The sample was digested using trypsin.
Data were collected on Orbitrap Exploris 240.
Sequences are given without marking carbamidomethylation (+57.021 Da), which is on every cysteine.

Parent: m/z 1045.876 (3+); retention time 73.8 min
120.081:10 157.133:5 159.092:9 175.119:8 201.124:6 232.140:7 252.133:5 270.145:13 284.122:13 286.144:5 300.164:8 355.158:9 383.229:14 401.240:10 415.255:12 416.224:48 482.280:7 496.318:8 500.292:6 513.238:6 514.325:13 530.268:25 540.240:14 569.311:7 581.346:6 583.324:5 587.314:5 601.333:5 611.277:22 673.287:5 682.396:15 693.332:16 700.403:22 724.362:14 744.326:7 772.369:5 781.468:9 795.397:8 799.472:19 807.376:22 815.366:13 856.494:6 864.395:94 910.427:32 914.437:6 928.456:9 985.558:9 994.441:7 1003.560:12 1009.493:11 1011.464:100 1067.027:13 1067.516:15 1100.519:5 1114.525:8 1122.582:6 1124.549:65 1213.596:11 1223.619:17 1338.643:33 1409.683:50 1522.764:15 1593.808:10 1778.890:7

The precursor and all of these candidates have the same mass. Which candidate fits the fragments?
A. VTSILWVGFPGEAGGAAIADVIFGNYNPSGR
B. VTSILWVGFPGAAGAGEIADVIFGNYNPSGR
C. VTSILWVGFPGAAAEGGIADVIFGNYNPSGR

A
The counts of b and y ions that match are 23 for A, 21 for B and 21 for C.

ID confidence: confident, 99%
Ions assigned:
  120.081 imm. F
  159.092 imm. W
  175.119 y1
  201.124 b2
  232.140 y2
  270.145 b3-H2O
  284.122 int PGE
  383.229 b4-H2O
  401.240 b4
  415.255 int TSIL
  416.224 y4
  496.318 b5-H2O
  513.238 y5-NH3
  514.325 b5
  530.268 y5
  682.396 b6-H2O
  693.332 y6
  700.403 b6
  781.468 b7-H2O
  799.472 b7
  807.376 y7
  856.494 b8
  864.395 y8
  985.558 b9-H2O
  994.441 y9-NH3
  1003.560 b9
  1009.493 y21-H2O²⁺
  1011.464 y9
  1067.027 y22²⁺
  1124.549 y10
  1223.619 y11
  1338.643 y12
  1409.683 y13
  1522.764 y14
  1593.808 y15
  1778.890 y18